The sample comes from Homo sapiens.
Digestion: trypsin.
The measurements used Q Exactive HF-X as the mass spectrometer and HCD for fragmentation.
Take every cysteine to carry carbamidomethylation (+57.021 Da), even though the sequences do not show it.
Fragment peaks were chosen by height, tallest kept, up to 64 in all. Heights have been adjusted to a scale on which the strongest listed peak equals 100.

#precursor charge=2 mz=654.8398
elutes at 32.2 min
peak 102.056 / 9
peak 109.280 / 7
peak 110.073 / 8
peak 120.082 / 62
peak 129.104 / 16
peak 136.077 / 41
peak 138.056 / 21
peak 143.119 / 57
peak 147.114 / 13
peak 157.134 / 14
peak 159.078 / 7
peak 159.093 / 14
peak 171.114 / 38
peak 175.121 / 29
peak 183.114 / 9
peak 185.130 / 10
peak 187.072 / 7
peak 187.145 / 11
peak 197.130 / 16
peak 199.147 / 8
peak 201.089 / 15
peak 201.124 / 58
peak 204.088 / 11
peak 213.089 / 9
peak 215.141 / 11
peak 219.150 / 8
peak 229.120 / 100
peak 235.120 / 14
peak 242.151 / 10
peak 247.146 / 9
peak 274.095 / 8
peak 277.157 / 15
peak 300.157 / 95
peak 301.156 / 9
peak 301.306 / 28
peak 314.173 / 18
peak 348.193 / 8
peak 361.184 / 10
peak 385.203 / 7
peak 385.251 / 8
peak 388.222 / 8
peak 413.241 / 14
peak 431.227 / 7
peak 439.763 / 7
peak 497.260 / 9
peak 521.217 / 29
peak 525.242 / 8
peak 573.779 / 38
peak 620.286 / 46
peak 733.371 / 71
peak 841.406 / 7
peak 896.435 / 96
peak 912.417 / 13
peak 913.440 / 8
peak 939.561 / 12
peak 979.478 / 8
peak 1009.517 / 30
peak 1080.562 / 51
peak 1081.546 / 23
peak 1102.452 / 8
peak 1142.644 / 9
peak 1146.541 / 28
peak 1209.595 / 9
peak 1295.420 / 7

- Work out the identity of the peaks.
  175.121 y1
361.184 y3
521.217 y4
620.286 y5
733.371 y6
896.435 y7
1009.517 y8
1080.562 y9
1209.595 y10
229.120 b2
300.157 b3
413.241 b4
201.124 a2
157.134 int(AL-CO)
159.078 int(GE-CO)
185.130 int(AL)
187.072 int(GE)
201.089 int(EA)
277.157 int(LY)
314.173 int(EAL)
348.193 int(ALY)
102.056 immonium E
136.077 immonium Y

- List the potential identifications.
  VEALYLVCGER 99%

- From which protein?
  Insulin, isoform 2 (INS-IGF2, F8WCM5), residues 36 to 46 (shared; other genes: 1).

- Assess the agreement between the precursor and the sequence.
  Referenced to the computed m/z of 654.8345, the error is +8.2 ppm.

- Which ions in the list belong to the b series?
  b2, b3 and b4.

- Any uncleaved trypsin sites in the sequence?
  The peptide contains none.